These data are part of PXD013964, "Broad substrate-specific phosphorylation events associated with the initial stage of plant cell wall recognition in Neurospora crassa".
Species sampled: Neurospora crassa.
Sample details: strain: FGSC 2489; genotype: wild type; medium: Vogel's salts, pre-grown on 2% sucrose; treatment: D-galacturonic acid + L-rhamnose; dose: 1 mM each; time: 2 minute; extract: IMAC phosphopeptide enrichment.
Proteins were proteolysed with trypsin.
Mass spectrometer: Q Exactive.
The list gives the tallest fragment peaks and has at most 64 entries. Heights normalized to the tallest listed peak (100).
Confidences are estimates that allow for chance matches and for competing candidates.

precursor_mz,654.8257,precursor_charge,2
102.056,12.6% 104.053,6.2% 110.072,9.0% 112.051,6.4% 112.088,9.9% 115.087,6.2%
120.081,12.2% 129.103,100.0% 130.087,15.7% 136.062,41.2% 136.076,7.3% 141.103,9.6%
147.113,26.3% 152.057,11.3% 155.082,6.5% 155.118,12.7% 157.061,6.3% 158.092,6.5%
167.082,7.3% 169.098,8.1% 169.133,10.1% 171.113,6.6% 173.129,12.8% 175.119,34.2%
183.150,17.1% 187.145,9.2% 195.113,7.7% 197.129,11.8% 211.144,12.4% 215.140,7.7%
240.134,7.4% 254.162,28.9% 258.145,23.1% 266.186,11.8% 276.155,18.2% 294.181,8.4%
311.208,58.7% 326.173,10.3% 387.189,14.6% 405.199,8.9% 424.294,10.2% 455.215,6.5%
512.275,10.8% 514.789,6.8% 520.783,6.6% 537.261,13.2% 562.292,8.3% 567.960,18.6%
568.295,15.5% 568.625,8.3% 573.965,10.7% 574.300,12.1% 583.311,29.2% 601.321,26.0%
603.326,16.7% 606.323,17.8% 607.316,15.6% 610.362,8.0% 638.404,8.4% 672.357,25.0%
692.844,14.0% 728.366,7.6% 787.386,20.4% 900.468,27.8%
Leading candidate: S(ph)LKLDAPVEEK
Confidence in the match: firm
Chemical formula: C54H94N13O22P
Precursor mass error: -0.4 ppm
Precursor neutral mass: 1307.637 Da
Residues whose order the peaks leave open: S1-L2, P7-V8
Peaks accounted for: E immonium = 102.056; y1-H2O = 129.103; y1-NH3 = 130.087; y1 = 147.113; y2-H2O = 258.145; y2 = 276.155; b3-H3PO4 = 311.208; PVE internal = 326.173; y3-H2O = 387.189; y3 = 405.199; b4-H3PO4 = 424.294; PVEE internal = 455.215; y9^2 = 514.789; y5-H2O = 583.311; y5 = 601.321; b6-H3PO4 = 610.362; y6 = 672.357; y7 = 787.386; y8 = 900.468